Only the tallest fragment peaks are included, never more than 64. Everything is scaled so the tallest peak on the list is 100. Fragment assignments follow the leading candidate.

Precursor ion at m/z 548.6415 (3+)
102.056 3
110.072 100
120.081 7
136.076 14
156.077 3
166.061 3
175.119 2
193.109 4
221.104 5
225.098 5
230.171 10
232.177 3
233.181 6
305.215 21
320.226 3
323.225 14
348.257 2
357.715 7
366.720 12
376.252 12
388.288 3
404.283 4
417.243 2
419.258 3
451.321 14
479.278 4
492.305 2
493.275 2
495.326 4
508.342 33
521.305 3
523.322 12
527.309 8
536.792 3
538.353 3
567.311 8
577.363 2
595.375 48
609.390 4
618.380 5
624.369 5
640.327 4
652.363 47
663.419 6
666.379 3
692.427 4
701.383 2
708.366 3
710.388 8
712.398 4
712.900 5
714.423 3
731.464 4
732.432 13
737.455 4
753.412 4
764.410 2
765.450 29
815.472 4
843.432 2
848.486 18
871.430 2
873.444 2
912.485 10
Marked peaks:
* 451.32 = y1
* 508.34 = y2
* 595.38 = y3
* 732.43 = y4
* 366.72 = y4^2+
* 376.25 = b1
* 523.32 = b2
* 652.36 = b3
* 765.45 = b4
* 912.49 = b5
* 577.36 = y3-H2O
* 714.42 = y4-H2O
* 357.72 = y4-H2O^2+
* 815.47 = y5-CH4SO
* 848.49 = b5-CH4SO
* 348.26 = a1
* 495.33 = a2
* 624.37 = a3
* 737.46 = a4
* 527.31 = precursor-CH4SO^3+
* 225.10 = internal-HS
* 102.06 = Imm-E
* 110.07 = Imm-H
* 120.08 = Imm-F
* 305.22 = intact tag
Best match: [TMTpro]-AFELM[Oxidation]HSGK[TMTpro] - firm
Mods: a TMTpro tag on the N-terminus, oxidation on M5 and a TMTpro tag on K9 | Molecular formula: C61[13C]14H120N14[15N]4O20S | Calculated monoisotopic mass: 1642.8998 Da | Cleavages seen: 8 of 8 | Neutral mass: 1642.903 Da | Order not fixed by the main ion series: none

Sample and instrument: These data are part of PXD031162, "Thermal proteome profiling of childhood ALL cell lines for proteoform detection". Sample: Homo sapiens. Sample conditions: material: cells; health: childhood B cell precursor acute lymphoblastic leukemia; extract: soluble protein after heat treatment; fraction: 55. Protein digestion was performed with trypsin. The spectra come from Q Exactive HF, and fragmentation was by HCD.